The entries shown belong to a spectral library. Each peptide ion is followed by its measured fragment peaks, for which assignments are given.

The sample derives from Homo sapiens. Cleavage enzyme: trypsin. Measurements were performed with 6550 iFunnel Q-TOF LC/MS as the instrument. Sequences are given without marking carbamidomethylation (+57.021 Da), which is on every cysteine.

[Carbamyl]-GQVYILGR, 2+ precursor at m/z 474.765
mz:101.070 ab:15 "Imm-Q"
mz:128.105 ab:9
mz:129.103 ab:18
mz:143.117 ab:15
mz:147.057 ab:23
mz:173.129 ab:26
mz:175.052 ab:72
mz:186.086 ab:28
mz:202.129 ab:10
mz:203.120 ab:10
mz:211.142 ab:13
mz:219.145 ab:14
mz:229.096 ab:42 "b2"
mz:231.115 ab:13
mz:232.140 ab:30 "y2"
mz:274.122 ab:37
mz:283.144 ab:30
mz:300.163 ab:27 "a3"
mz:311.140 ab:35 "b3-NH3"
mz:317.185 ab:12
mz:325.187 ab:12
mz:328.160 ab:47 "b3"
mz:335.151 ab:9
mz:343.227 ab:11
mz:345.159 ab:30
mz:345.222 ab:14 "y3"
mz:360.719 ab:10 "y6 2+"
mz:376.218 ab:11
mz:387.713 ab:14
mz:395.708 ab:12
mz:415.751 ab:13
mz:424.745 ab:34 "y7 2+"
mz:431.235 ab:11
mz:436.568 ab:33
mz:437.246 ab:19
mz:437.882 ab:13
mz:439.896 ab:13
mz:444.223 ab:10
mz:444.733 ab:11
mz:448.225 ab:19
mz:453.233 ab:10
mz:458.309 ab:39 "y4"
mz:466.276 ab:17
mz:491.223 ab:16 "b4"
mz:505.253 ab:98
mz:520.312 ab:13
mz:525.313 ab:40
mz:556.742 ab:11
mz:562.527 ab:14
mz:599.347 ab:10
mz:604.319 ab:33 "b5"
mz:621.370 ab:100 "y5"
mz:622.341 ab:11
mz:635.403 ab:16
mz:645.841 ab:15
mz:654.353 ab:13
mz:654.861 ab:14
mz:655.355 ab:20
mz:675.357 ab:53
mz:720.441 ab:24 "y6"
mz:747.440 ab:23
mz:774.423 ab:20 "b7"
mz:848.494 ab:10 "y7"
mz:849.483 ab:15
Reliability: high